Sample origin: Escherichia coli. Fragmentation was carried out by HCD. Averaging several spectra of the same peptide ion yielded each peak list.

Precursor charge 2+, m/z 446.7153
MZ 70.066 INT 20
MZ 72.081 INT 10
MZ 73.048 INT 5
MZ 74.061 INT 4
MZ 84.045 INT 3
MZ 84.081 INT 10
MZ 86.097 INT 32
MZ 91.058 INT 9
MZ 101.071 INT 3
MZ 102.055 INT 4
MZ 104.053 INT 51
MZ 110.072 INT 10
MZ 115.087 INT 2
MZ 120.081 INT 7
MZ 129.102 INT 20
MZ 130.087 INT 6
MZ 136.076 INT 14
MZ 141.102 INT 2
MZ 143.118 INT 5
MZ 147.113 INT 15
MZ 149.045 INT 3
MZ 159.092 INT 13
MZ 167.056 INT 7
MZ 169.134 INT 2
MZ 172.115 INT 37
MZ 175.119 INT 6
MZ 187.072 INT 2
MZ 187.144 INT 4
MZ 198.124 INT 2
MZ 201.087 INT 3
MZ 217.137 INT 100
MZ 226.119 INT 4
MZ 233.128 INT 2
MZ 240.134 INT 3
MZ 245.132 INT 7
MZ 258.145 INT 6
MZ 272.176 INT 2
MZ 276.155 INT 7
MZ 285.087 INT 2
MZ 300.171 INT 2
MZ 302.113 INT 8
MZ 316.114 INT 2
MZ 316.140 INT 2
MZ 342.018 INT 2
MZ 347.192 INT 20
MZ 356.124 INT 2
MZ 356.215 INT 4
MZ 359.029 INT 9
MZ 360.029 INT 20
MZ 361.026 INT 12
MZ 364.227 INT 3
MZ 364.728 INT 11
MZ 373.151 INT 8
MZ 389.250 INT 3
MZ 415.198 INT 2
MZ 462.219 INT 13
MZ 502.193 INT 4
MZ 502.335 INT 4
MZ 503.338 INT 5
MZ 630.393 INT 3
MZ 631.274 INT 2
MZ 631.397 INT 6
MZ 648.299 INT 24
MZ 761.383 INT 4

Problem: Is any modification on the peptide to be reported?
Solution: None to report.

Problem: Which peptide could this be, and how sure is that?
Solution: MIWDAEK, 99%

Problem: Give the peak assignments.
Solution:
a2 217.137
immonium M 104.053
immonium L/I 86.097
y5 648.299
y3 347.192
y1-H2O 129.102
y1 147.113
immonium W 159.092
y4 462.219
immonium K-NH3 84.081
int. WD 302.113
int. WDA 373.151
y2 276.155
b2 245.132
y2-H2O 258.145
y1-NH3 130.087
int. WDAE 502.193
y6 761.383
immonium E 102.055
immonium E-H2O 84.045
int. AE 201.087
int. IWD 415.198
y5-NH3++ 316.140
int. IW 300.171
int. DAE 316.114
int. IW-CO 272.176
y5-NH3 631.274
int. DA 187.072

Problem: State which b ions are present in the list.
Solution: b2.

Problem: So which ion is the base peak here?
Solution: The ion a2 accounts for m/z 217.137: the first 2 residues (MI), charge 1+, minus CO.

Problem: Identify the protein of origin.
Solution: Cysteine synthase A (cysK, P0ABK5), residues 49 to 55.

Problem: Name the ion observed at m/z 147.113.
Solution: The peak at m/z 147.113 is assigned to y1, which represents the last residue (K), charge 1+.